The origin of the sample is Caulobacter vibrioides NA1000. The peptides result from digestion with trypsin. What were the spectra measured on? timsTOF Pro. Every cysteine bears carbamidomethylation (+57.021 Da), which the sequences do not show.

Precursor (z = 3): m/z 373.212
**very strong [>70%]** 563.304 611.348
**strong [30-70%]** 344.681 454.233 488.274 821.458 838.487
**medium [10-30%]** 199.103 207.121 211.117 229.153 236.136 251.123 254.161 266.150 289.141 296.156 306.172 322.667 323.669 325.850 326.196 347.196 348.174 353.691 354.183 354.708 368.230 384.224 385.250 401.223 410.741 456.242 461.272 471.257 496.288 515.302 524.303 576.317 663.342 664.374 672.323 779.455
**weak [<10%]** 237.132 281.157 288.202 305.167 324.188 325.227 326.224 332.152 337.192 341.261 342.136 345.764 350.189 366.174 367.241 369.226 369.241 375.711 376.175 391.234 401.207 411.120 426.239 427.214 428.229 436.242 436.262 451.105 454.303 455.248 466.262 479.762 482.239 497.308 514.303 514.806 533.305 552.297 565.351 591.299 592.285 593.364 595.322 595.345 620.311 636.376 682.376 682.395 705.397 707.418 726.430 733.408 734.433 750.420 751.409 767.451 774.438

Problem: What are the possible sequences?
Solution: AAHARPEPLR
ID confidence: almost certain

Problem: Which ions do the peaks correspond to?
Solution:
611.348: y5
838.487: y7
821.458: y7-NH3
488.274: y8²⁺
496.288: y4-H2O
385.250: y3
368.230: y3-NH3
410.741: y7-H2O²⁺
384.224: y6²⁺
375.711: y6-NH3²⁺
288.202: y2
479.762: y8-NH3²⁺
750.420: y6-NH3
367.241: y3-H2O
436.242: internal AHAR
767.451: y6
514.303: y4

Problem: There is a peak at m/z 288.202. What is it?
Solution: Peak m/z 288.202 -> y2: the last 2 residues (LR), charge 1+.

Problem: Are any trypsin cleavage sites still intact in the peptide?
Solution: Missed sites: 0.